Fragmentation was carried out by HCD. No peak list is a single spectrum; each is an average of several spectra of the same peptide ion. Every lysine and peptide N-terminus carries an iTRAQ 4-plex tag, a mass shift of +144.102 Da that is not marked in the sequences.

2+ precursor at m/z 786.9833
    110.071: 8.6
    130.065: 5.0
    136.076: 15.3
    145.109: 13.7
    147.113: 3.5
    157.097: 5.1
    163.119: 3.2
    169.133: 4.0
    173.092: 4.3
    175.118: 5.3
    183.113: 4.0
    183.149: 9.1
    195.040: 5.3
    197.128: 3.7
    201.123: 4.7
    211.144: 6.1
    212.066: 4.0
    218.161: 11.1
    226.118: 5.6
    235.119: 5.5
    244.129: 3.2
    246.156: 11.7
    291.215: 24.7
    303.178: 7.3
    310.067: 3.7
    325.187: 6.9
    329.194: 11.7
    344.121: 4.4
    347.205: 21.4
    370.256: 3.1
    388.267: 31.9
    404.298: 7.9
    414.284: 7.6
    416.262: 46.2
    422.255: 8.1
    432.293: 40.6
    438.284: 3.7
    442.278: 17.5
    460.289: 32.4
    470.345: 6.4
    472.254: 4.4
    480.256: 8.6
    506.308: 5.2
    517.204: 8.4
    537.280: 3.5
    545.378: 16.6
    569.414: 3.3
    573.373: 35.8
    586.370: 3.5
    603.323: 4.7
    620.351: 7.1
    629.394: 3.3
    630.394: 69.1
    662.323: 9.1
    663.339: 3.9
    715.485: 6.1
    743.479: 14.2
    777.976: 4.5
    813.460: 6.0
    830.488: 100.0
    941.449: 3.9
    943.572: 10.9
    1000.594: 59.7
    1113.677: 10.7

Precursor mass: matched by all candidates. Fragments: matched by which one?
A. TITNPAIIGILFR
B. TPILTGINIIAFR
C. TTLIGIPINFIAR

C: TTLIGIPINFIAR.

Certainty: firm
Annotation: intact tag at 145.109 | y1 at 175.118 | internal IP-CO at 183.149 | internal IP at 211.144 | a1 at 218.161 | b1 at 246.156 | internal PIN at 325.187 | b2-H2O at 329.194 | b2 at 347.205 | a3 at 432.293 | b3-H2O at 442.278 | b3 at 460.289 | internal PINF at 472.254 | y4 at 506.308 | a4 at 545.378 | b4 at 573.373 | y5-NH3 at 603.323 | y5 at 620.351 | b5 at 630.394 | a6 at 715.485 | b6 at 743.479 | precursor-H2O++ at 777.976 | y7-NH3 at 813.460 | y7 at 830.488 | y8 at 943.572 | y9 at 1000.594 | y10 at 1113.677